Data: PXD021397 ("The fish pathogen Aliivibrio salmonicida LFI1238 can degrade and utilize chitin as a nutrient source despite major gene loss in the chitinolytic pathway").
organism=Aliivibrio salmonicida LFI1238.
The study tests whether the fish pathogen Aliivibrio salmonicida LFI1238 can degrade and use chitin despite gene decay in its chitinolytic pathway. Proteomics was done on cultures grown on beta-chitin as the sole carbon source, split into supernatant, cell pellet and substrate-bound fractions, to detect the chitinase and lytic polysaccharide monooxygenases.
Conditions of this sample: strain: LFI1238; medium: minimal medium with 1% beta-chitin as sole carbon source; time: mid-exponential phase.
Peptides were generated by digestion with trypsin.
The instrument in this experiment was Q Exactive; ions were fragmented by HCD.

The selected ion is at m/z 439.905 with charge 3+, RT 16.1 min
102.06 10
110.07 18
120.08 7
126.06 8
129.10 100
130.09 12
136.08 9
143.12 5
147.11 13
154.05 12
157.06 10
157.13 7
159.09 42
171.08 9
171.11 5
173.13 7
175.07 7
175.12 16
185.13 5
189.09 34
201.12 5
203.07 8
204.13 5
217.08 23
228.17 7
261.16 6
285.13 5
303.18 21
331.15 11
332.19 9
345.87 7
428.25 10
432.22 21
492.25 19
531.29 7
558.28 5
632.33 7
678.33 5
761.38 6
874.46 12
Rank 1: SEVKLETVEQR
Certainty: confident, 99%
Competing matches: none found
Calculated monoisotopic mass: 1316.6936 Da; Protein match: Peptidyl-prolyl cis-trans isomerase (fklB, B6ELM8); Protein positions: 2-12; Organism: Aliivibrio salmonicida; Residues whose order the peaks leave open: S1-E2, V3-K4
Interpreted peaks:
102.06 10 immonium E
110.07 18 unknown
120.08 7 unknown
126.06 8 unknown
129.10 100 unknown
130.09 12 unknown
136.08 9 unknown
143.12 5 unknown
147.11 13 unknown
154.05 12 unknown
157.06 10 unknown
157.13 7 unknown
159.09 42 unknown
171.08 9 unknown
171.11 5 unknown
173.13 7 unknown
175.07 7 unknown
175.12 16 y1
185.13 5 unknown
189.09 34 a2
201.12 5 unknown
203.07 8 unknown
204.13 5 unknown
217.08 23 b2
228.17 7 unknown
261.16 6 unknown
285.13 5 unknown
303.18 21 y2
331.15 11 unknown
332.19 9 unknown
345.87 7 unknown
428.25 10 unknown
432.22 21 y3
492.25 19 unknown
531.29 7 y4
558.28 5 unknown
632.33 7 y5
678.33 5 unknown
761.38 6 y6
874.46 12 y7